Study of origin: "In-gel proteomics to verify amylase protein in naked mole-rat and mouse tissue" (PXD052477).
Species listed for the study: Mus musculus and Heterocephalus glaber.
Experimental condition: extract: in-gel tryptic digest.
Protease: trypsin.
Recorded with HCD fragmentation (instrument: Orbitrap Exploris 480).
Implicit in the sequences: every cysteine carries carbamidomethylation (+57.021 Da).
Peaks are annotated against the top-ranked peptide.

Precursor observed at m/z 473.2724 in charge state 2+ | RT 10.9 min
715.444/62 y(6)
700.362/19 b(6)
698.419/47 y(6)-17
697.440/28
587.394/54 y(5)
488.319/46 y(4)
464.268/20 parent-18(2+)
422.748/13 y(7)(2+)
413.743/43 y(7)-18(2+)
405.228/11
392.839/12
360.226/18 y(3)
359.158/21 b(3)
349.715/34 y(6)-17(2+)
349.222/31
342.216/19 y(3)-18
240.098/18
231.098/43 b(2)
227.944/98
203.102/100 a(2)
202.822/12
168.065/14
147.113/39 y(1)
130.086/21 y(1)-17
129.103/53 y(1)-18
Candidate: TEQVKNVK (0.99)
Modified residues: none; Calculated mass: 944.5291 Da; Precursor error: +1.2 ppm; Bond coverage: 7 of 7; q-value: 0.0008; Precursor neutral mass: 944.530 Da; Termini: one end was not made by the enzyme